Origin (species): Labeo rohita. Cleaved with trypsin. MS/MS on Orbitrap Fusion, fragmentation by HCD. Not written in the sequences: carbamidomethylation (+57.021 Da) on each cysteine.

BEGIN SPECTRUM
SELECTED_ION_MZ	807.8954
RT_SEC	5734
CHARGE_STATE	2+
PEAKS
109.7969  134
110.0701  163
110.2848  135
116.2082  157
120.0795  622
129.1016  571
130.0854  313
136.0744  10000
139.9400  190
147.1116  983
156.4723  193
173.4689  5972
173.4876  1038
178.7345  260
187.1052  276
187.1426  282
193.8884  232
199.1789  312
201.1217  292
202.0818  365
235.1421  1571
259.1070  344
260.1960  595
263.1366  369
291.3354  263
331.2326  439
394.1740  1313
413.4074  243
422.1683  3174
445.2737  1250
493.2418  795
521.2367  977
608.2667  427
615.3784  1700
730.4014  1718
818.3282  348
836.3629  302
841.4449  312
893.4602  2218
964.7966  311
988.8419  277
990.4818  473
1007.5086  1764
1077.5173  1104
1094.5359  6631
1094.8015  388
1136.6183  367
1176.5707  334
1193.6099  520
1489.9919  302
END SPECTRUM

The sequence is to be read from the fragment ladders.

The precursor is at m/z 807.8954, its charge is 2+, and its neutral mass is 1613.776 Da.

The y series goes from the C-terminus, and its starting value is water plus a proton (19.018):
y1 147.1116: +128.0938 = K
y2 260.1960: +113.0844 = L/I
y3 331.2326: +71.0366 = A
y4 445.2737: +114.0411 = N
y6 615.3784: +170.1047 = a gap that may be A + V, or G + L/I (this step gives no order)
y7 730.4014: +115.0230 = D
y8 893.4602: +163.0588 = Y
y9 1007.5086: +114.0484 = N
y10 1094.5359: +87.0273 = S
y11 1193.6099: +99.0740 = V
Last y -> MH+ (whole peptide): 421.17 = an unread stretch

For the b series, read from the N-terminus and start from a proton (1.007):
b2 259.1070: +258.0997 = maybe E + E
b3 422.1683: +163.0613 = Y
b4 521.2367: +99.0684 = V
b5 608.2667: +87.0300 = S

That gives <gap 258.0997>YVSNYD<gap 170.1047>NALK; these steps do not settle the rest. L stands for leucine or isoleucine, which have the same mass.

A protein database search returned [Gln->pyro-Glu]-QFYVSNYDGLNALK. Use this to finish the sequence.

[Gln->pyro-Glu]-QF weighs 258.100, for the gap of 258.0997.
GL weighs 170.106, for the gap of 170.1047.
Its calculated mass is 1613.773 Da, and the precursor gives 1613.776.

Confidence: almost certain, 99%
Peak identities: y1 (147.11), y2 (260.20), y3 (331.23), y4 (445.27), y6 (615.38), y7 (730.40), y8 (893.46), y9 (1007.51), y10 (1094.54), y11 (1193.61), b2 (259.11), b3 (422.17), b4 (521.24), b5 (608.27), y1-H2O (129.10), y1-NH3 (130.09), y9-NH3 (990.48), y10-NH3 (1077.52), y11-NH3 (1176.57), a3 (394.17), a4 (493.24), internal VS (187.11), internal SN (202.08), internal YV-CO (235.14), internal YV (263.14), imm(F) (120.08), imm(Y) (136.07)